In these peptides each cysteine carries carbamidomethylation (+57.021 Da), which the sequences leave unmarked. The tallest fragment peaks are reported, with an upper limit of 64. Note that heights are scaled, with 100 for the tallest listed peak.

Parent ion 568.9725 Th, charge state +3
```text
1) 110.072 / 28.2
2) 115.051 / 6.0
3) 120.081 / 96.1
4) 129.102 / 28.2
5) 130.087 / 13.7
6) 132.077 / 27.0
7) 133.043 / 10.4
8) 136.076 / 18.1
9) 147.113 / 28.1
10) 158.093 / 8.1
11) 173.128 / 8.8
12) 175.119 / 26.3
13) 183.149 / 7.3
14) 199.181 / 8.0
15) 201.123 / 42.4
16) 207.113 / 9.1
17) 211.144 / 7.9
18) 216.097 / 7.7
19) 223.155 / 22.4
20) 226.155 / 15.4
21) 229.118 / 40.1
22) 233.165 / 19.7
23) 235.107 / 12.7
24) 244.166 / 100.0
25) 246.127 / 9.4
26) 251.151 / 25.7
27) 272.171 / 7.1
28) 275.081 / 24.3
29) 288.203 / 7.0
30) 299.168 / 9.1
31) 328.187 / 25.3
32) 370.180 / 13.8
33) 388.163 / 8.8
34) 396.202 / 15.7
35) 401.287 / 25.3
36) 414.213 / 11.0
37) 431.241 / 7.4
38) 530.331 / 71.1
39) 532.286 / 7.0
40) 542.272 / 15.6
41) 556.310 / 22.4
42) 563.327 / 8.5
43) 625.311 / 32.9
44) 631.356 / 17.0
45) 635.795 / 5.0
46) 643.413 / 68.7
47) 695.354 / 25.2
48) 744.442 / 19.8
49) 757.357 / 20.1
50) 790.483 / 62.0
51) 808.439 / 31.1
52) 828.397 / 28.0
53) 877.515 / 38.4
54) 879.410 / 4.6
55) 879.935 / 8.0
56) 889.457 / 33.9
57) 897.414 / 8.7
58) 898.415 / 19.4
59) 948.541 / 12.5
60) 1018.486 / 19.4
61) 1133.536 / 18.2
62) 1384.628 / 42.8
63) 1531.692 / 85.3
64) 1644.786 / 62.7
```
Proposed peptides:
1) HIYQTNASFIELIR (0.99)
Molecular formula: C78H121N21O22
Theoretical neutral mass: 1703.8995 Da
Precursor mass error: -2.2 ppm
Explained intensity: 45%
Cleavages seen: 11 of 13
Organism: Drosophila melanogaster
Fragment ions:
m/z 175.119: y1
m/z 288.203: y2
m/z 401.287: y3
m/z 530.331: y4
m/z 643.413: y5
m/z 790.483: y6
m/z 877.515: y7
m/z 948.541: y8
m/z 431.241: y11^3
m/z 251.151: b2
m/z 414.213: b3
m/z 542.272: b4
m/z 757.357: b6
m/z 828.397: b7
m/z 158.093: y1-17
m/z 396.202: b3-18
m/z 625.311: b5-18
m/z 370.180: b6-18^2
m/z 897.414: b8-18
m/z 898.415: b8-17
m/z 223.155: a2
m/z 207.113: int SF-28
m/z 216.097: int TN
m/z 235.107: int SF
m/z 110.072: immonium H
m/z 120.081: immonium F
m/z 136.076: immonium Y

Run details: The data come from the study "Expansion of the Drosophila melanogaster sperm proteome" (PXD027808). Species of origin: Drosophila melanogaster. Sample conditions: strain: w1118; material: sperm from seminal vesicles; time: 7 days old; medium: cornmeal medium. Protein cleavage by trypsin. The mass spectrometer used for acquisition was Q Exactive.